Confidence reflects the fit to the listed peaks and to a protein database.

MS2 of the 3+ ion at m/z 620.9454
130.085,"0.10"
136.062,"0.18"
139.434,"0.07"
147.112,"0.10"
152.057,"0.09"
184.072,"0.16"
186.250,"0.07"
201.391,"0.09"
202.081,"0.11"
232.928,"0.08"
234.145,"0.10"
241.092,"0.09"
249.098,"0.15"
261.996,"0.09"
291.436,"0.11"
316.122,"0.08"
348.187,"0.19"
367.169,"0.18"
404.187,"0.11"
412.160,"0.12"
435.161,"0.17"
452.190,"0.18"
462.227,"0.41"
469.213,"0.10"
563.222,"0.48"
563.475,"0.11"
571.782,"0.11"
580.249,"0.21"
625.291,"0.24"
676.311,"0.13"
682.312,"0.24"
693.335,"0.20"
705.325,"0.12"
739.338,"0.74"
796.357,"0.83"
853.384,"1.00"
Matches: {"QHGEQLGGGGSGGGGYNNSK": "99%"}
PTMs: none | Precursor mass error: -0.2 ppm | Backbone bonds with an ion: 13 of 19 | Taxon: Homo sapiens | Neutral mass: 1859.814 Da
Ions assigned: y1 147.112, y2 234.145, y3 348.187, y4 462.227, y5 625.291, y6 682.312, y7 739.338, y8 796.357, y9 853.384, y16++ 705.325, b4 452.190, b5 580.249, b6 693.335, b8++ 404.187, y1-NH3 130.085, b2-NH3 249.098, b4-NH3 435.161, b5-NH3 563.222, b6-NH3 676.311, b7-NH3++ 367.169, internal NS-H2O 184.072, internal NS 202.081

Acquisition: Sample: Homo sapiens. Experimental condition: material: cancer cell line. The digesting enzyme was trypsin. Source instrument: Q Exactive Plus.